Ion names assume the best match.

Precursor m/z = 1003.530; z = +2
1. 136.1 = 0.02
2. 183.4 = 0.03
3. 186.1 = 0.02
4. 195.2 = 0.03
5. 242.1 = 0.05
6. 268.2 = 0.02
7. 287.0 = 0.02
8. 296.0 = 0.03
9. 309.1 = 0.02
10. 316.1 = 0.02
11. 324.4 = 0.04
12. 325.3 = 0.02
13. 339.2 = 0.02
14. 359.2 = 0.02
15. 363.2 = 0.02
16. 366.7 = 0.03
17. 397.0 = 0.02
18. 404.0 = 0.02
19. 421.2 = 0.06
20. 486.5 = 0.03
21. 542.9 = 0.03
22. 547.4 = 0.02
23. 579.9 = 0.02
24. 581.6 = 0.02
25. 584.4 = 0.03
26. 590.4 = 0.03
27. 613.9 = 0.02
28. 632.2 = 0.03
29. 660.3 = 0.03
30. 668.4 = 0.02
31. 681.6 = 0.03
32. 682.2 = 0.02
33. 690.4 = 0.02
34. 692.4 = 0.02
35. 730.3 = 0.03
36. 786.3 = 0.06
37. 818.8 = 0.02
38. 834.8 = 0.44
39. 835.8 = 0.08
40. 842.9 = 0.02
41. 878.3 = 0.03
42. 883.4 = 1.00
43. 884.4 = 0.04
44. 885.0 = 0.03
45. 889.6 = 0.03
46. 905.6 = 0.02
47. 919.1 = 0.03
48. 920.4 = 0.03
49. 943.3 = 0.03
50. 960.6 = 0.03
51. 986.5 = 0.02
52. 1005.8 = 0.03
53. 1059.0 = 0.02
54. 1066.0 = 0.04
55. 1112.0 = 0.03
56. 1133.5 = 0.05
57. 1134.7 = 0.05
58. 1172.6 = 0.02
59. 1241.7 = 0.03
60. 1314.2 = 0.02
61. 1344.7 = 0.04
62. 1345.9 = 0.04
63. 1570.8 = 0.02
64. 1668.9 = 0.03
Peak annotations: 242.1 is b3+, 339.2 is b4+, 834.8 is y16++, 883.4 is y17++, 889.6 is y9+, 1133.5 is y11+, 1134.7 is y11+ iso1, 1344.7 is y13+, 1570.8 is y15+
Putative peptide: GLAPPPEPNPFLFGSAAPAR - fairly confident
Calculated mass: 2005.0421 Da | Intensity explained: 51% | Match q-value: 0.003 | Observed mass: 2005.045 Da

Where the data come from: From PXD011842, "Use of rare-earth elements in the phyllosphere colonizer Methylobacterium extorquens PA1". Species of origin: Methylorubrum extorquens PA1. Sample conditions: strain: PA1; material: bacterial cells. Proteolytic enzyme: trypsin. Fragmentation by HCD; spectra measured on Orbitrap Fusion. Low-resolution MS/MS; allow 0.5 m/z on fragment masses.